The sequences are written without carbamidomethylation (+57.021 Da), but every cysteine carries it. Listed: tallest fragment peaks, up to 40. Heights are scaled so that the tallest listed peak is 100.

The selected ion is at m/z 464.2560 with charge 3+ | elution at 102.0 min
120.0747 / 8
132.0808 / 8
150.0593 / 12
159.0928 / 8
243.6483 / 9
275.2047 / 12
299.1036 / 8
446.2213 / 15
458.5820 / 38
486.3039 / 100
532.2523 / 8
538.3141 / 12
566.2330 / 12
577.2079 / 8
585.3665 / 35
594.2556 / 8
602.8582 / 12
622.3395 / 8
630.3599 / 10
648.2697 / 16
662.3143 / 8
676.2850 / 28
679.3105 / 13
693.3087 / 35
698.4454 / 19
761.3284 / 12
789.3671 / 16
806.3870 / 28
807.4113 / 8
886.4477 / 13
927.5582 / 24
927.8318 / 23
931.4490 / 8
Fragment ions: 275.20 is y2+ +KK; 486.30 is y4+ +PN; 243.65 is y4++; 585.37 is y5+ +V; 698.45 is y6+ +I; 538.31 is y9++ +MFV; 693.31 is b5+; 806.39 is b6+ +I; 927.56 is y8-NH3+; 458.58 is precursor-NH3+++; 159.09 is Imm-W
Possible peptides:
1) WEMFVIVPNKK (confidence 99%)
Monoisotopic mass: 1389.7479 Da; Precursor mass error: -1.2 ppm; Explained intensity: 55%; Backbone bonds with an ion: 5 of 10; Observed mass: 1389.746 Da

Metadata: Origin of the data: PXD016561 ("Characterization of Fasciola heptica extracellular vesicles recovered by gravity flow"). This sample is of Fasciola hepatica origin. Conditions of this sample: material: extracellular vesicles from excretory-secretory products; time: adult stage, 5 h culture; extract: gravity flow dialysis isolation. Digestion: trypsin.